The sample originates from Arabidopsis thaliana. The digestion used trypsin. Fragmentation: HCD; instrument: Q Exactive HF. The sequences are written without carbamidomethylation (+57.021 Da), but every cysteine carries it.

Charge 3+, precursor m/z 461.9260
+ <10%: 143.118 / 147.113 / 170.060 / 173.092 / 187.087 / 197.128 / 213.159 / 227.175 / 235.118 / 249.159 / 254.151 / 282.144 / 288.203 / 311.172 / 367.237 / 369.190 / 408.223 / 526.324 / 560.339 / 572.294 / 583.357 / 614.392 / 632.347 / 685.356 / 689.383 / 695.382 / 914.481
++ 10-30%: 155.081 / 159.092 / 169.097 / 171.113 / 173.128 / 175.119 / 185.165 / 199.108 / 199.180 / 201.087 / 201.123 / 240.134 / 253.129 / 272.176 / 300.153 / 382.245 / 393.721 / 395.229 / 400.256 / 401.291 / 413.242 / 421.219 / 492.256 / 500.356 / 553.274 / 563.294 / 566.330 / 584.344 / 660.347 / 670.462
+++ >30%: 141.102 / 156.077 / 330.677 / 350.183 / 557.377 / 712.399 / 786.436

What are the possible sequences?
#1 EAVILPTPAAAPPH, probability 99%

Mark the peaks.
y1 (156.077), y2 (253.129), y3 (350.183), y4 (421.219), y5 (492.256), y6 (563.294), y7 (660.347), y7(2+) (330.677), b2 (201.087), b3 (300.153), b4 (413.242), b5 (526.324), y2-H2O (235.118), b3-H2O (282.144), b4-H2O (395.229), a2 (173.092), int. PAA (240.134), int. PAAA (311.172), int. PAAAP (408.223)

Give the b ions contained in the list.
b2, b3, b4 and b5.

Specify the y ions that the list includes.
y1, y2, y3, y4, y5, y6 and y7.

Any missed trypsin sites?
No missed sites.

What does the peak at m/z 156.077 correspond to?
Peak at m/z 156.077, assigned y1: the last residue (H), charge 1+.